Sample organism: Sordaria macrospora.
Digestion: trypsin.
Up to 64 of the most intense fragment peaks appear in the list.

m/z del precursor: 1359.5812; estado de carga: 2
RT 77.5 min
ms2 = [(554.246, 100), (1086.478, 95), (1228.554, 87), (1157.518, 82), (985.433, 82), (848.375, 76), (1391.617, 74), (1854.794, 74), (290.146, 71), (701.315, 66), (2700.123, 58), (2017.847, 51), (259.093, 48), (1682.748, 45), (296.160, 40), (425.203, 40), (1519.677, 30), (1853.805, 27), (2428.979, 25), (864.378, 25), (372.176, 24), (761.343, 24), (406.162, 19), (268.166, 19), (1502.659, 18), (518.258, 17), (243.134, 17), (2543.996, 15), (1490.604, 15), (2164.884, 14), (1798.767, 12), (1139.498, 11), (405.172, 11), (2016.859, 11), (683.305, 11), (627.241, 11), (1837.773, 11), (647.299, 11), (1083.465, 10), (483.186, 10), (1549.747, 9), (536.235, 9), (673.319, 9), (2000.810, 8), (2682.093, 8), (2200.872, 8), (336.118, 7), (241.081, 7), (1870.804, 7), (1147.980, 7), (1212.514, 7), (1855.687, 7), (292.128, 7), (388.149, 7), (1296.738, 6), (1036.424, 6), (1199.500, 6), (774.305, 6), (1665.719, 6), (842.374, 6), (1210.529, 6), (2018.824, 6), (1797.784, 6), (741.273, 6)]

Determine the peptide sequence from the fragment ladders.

The precursor at m/z 1359.5812, charge 2+, has a neutral mass of 2717.148 Da.

y ions: C-terminus first, starting mass water plus a proton (19.018):
y2 290.146: +271.128 = possibly D + R
y3 405.172: +115.026 = D
y4 518.258: +113.086 = L/I
y5 647.299: +129.041 = E
y6 761.343: +114.044 = N
y7 848.375: +87.032 = S
y8 985.433: +137.058 = H
y9 1086.478: +101.045 = T
y10 1157.518: +71.040 = A
y11 1228.554: +71.036 = A
y12 1391.617: +163.063 = Y
y13 1519.677: +128.060 = Q
y14 1682.748: +163.071 = Y
y16 1854.794: +172.046 = possibly D + G
y17 2017.847: +163.053 = Y
MH+ - last y ion: 700.31 = a gap, left open

b ions, from the N-terminus, starting at a proton (1.007):
b(n) 296.160: +295.153 = a gap, left open
b(n) 425.203: +129.043 = E
b(n) 554.246: +129.043 = E
b(n) 701.315: +147.069 = F
b(n) 864.378: +163.063 = Y
b(n) 1036.424: +172.046 = possibly D + G
b(n) 1490.604: +454.180 = a gap, left open
b(n) 1870.804: +380.200 = a gap, left open

The steps fix [295.153 Da]EEFY[172.046 Da]YQYAATHSNELD[271.128 Da], where a mass stands for residues that they leave open. L = Leu or Ile.

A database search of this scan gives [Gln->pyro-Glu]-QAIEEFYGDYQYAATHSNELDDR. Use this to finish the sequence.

[Gln->pyro-Glu]-QAI weighs 295.153, for the gap of 295.153.
GD weighs 172.048, for the gap of 172.046.
DR weighs 271.128, for the gap of 271.128.
Its calculated mass is 2717.152 Da, and the precursor gives 2717.148.

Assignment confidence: 99%
Explained peaks:
mz,ion
241.081,int. EE-H2O
243.134,int. IE
259.093,int. EE
268.166,a3
290.146,y2
292.128,int. YQ
296.160,b3
336.118,int. YGD
372.176,int. IEE
388.149,y3-NH3
405.172,y3
406.162,int. EEF
425.203,b4
483.186,int. FYGD
518.258,y4
536.235,b5-H2O
554.246,b5
647.299,y5
673.319,a6
683.305,b6-H2O
701.315,b6
761.343,y6
848.375,y7
864.378,b7
985.433,y8
1036.424,b9
1086.478,y9
1139.498,y10-H2O
1157.518,y10
1228.554,y11
1391.617,y12
1490.604,b12
1502.659,y13-NH3
1519.677,y13
1665.719,y14-NH3
1682.748,y14
1837.773,y16-NH3
1854.794,y16
1870.804,b16
2000.810,y17-NH3
2017.847,y17